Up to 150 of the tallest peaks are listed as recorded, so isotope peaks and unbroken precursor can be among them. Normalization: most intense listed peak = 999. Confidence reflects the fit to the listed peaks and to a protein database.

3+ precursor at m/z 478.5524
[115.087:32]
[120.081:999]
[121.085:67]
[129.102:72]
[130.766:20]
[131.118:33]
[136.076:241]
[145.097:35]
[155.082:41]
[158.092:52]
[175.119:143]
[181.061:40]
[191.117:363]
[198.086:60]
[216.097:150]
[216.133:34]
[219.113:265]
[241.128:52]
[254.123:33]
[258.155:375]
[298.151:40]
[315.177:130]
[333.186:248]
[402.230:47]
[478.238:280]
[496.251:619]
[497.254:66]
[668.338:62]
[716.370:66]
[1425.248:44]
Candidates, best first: {"FASQQGM[+15.9949]TAYGTR": "90%"}
Molecular formula: C60H92N18O21S
Calculated mass: 1432.6405 Da
Share of listed intensity explained: 87%
Backbone bonds with an ion: 5 of 12
Protein: Calponin-1 (CNN1, P51911)
Protein positions: 173-185
Measured neutral mass: 1432.635 Da
Matched peaks:
F immonium: 120.081
F immonium isotope: 121.085
Y immonium: 136.076
y1-NH3: 158.092
y1: 175.119
a2: 191.117
internal SQ-H2O: 198.086
internal SQ: 216.097
b2: 219.113
y2-H2O: 258.155
y3-H2O: 315.177
y3: 333.186
y4-H2O: 478.238
y4: 496.251
y4 isotope: 497.254
y6: 668.338

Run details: Source species: Homo sapiens. Digested with trypsin. Fragmentation used: HCD.